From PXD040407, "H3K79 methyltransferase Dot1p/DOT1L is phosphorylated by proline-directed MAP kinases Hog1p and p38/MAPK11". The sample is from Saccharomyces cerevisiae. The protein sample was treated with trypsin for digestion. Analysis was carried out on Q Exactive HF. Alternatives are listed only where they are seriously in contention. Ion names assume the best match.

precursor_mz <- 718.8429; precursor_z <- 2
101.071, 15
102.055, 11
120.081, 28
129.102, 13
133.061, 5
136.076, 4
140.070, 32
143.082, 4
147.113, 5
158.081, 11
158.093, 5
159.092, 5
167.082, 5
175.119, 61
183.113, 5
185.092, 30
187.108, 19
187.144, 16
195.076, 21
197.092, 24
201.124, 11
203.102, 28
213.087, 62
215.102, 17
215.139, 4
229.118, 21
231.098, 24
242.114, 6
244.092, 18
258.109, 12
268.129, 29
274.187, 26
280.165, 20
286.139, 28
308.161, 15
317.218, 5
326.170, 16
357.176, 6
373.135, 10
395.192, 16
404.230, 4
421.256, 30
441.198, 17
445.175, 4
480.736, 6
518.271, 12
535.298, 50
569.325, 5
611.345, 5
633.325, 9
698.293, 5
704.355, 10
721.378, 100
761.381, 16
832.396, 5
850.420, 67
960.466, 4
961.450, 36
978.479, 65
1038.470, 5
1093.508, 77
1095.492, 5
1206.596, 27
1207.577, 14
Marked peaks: 175.12 -> y1 +R; 274.19 -> y2 +V; 421.26 -> y3 +F; 535.30 -> y4 +N; 721.38 -> y5 +W; 850.42 -> y6 +E; 978.48 -> y7 +Q; 1093.51 -> y8 +D; 1206.60 -> y9 +L; 231.10 -> b2 +ET; 158.09 -> y1-NH3; 404.23 -> y3-NH3; 518.27 -> y4-NH3; 704.36 -> y5-NH3; 960.47 -> y7-H2O; 961.45 -> y7-NH3; 480.74 -> y7-H2O++; 213.09 -> b2-H2O; 326.17 -> b3-H2O; 441.20 -> b4-H2O; 698.29 -> b6-H2O; 102.06 -> a1; 203.10 -> a2; 187.14 -> int TL-CO; 201.12 -> int LD-CO; 215.14 -> int TL; 229.12 -> int LD; 244.09 -> int DQ; 258.11 -> int QE; 357.18 -> int LDQ; 373.14 -> int DQE; 101.07 -> imm(Q); 120.08 -> imm(F); 159.09 -> imm(W)
Best hit: ETLDQEWNFVR
Certainty: 99%
Elemental formula: C64H93N17O21
Error: -1.4 ppm
Matched intensity: 70%
Protein match: Inactive deaminase YJL070C (YJL070C, P40361)
Protein positions: 868-878
Species: Saccharomyces cerevisiae
Residues the ladder does not order: E1-T2